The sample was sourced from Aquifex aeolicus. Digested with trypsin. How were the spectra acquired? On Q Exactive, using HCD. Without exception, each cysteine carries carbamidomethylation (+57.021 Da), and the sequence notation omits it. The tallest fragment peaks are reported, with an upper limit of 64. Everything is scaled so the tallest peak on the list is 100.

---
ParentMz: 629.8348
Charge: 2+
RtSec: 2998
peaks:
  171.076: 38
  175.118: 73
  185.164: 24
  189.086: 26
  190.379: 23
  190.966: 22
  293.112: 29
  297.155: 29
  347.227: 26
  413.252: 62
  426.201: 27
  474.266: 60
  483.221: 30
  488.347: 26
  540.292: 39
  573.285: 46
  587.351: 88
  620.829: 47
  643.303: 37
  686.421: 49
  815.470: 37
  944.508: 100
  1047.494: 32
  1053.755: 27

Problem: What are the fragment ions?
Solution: 944.508: y8+, 587.351: y5+, 175.118: y1+, 474.266: y4+, 686.421: y6+, 620.829: precursor-H2O++, 815.470: y7+, 297.155: b3-H2O+, 426.201: b4-H2O+

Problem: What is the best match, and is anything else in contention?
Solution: EGKEEVLIEGR (99%)

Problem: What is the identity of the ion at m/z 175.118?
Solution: The signal at m/z 175.118 corresponds to y1+, namely the last residue (R), charge 1+.

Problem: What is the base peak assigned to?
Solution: The identity of the m/z 944.508 peak is y8+: the last 8 residues (EEVLIEGR), charge 1+.

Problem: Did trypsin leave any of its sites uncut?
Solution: 1, after K3.